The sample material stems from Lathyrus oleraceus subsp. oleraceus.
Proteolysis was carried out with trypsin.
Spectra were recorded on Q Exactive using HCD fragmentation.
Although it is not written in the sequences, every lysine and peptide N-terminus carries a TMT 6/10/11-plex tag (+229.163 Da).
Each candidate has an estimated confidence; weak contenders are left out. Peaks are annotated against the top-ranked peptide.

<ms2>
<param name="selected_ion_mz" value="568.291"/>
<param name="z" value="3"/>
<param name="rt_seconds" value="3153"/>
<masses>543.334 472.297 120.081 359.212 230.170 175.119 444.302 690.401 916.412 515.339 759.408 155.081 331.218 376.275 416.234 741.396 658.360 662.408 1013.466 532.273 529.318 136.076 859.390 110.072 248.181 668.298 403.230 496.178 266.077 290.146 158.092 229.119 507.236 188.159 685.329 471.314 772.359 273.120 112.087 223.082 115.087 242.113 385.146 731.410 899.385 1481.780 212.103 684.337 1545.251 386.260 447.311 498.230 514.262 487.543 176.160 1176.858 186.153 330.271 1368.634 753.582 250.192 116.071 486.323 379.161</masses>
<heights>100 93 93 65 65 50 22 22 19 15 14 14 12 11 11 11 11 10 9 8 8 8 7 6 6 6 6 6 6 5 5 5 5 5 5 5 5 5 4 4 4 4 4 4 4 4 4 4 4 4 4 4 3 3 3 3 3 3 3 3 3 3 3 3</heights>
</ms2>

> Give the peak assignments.
m/z 175.12: y1 +R
m/z 290.15: y2 +D
m/z 403.23: y3 +I
m/z 532.27: y4 +E
m/z 685.33: y5 +H(+15.99)
m/z 772.36: y6 +S
m/z 859.39: y7 +S
m/z 916.41: y8 +G
m/z 1013.47: y9 +P
m/z 507.24: y9^2
m/z 359.21: b1 +E
m/z 472.30: b2 +L
m/z 543.33: b3 +A
m/z 690.40: b4 +F
m/z 158.09: y1-17
m/z 273.12: y2-17
m/z 514.26: y4-18
m/z 668.30: y5-17
m/z 899.39: y8-17
m/z 498.23: y9-18^2
m/z 331.22: a1
m/z 444.30: a2
m/z 515.34: a3
m/z 662.41: a4
m/z 155.08: internal PG
m/z 229.12: internal ID
m/z 242.11: internal PGS
m/z 385.15: internal GSSH(+15.99)
m/z 110.07: imm H
m/z 112.09: imm R-17
m/z 120.08: imm F
m/z 230.17: intact tag

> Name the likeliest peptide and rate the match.
ELAFPGSSH(+15.99)EIDR
Estimated confidence: probable, 90%

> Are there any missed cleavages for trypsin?
None were missed.

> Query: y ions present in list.
y1, y2, y3, y4, y5, y6, y7, y8 and y9.

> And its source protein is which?
Vicilin 47k (vc-2, D3VNE2, Pisum sativum), residues 407 to 419.

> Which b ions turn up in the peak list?
b1, b2, b3 and b4.